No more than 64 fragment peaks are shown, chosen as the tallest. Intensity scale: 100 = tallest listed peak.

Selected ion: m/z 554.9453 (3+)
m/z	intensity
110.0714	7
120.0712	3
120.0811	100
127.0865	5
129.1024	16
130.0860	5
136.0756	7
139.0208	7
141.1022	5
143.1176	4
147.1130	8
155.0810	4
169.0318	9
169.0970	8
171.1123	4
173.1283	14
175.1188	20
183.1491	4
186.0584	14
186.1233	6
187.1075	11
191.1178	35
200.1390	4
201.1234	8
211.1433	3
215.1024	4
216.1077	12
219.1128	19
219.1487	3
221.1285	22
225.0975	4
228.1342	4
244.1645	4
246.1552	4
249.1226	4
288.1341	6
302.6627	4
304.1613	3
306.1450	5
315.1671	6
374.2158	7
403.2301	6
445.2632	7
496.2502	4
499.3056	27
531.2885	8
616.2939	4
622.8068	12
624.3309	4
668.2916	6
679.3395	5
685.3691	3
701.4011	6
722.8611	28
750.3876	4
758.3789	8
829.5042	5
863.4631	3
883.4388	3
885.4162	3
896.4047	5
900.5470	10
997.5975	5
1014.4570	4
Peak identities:
175.1188	y1 +R
445.2632	y3 +NR
622.8068	y10^2
679.3395	y11^2 +I
722.8611	y12^2 +S
758.3789	y13^2 +A
219.1128	b2 +FA
306.1450	b3 +S
885.4162	y7-NH3
1014.4570	y8-NH3
288.1341	b3-H2O
191.1178	a2
173.1283	SI-CO internal
200.1390	IN-CO internal
201.1234	SI internal
228.1342	IN internal
315.1671	SIN internal
120.0811	immonium F
Plausible peptides: {"FASINVENVEDNRR": 0.90}
Mods: none; Formula: C69H111N23O25; Explained intensity: 49%; Bond coverage: 6 of 13; Protein match: Fructose-bisphosphate aldolase (LOC100825584, I1HUD0); Order not shown by the fragments: N5-D11, N12-R13

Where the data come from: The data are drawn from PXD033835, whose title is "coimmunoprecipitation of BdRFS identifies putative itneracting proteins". The origin of the sample is Brachypodium distachyon. Recorded for this sample: material: leaf; health: healthy; extract: co-immunoprecipitation eluate, in-gel trypsin digest. enzyme=trypsin. Acquisition details: instrument Q Exactive HF, fragmentation HCD.